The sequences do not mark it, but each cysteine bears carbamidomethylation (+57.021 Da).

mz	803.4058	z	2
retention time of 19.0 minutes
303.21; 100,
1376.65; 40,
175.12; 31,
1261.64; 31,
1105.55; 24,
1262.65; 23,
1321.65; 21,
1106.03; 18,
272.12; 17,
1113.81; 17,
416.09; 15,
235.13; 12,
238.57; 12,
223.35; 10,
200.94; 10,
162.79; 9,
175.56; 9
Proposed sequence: TKDGVDETQTLDKR (probable)
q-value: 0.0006
Source protein: Aminopeptidase (MMYC01_204192, A0A175W353)
Protein's organism: Madurella mycetomatis
Precursor neutral mass: 1604.797 Da
Residues the ladder does not order: T1-K2, G4-V5, D6-D12
Annotation: 175.12 (y1); 303.21 (y2); 1105.55 (y9); 1261.64 (y11); 1376.65 (y12); 272.12 (internal-DGV)

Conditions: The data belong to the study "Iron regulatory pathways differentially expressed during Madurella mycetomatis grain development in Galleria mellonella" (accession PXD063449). organism=Madurella mycetomatis. The sample: strain: MM55; material: mycelia; treatment: iron limitation; time: 7 days; medium: iron-deplete yeast nitrogen base with glucose and glutamine, pH 6.5; extract: SDS lysate, FASP tryptic digest. Digestion was done with trypsin. Measured on Q Exactive (HCD).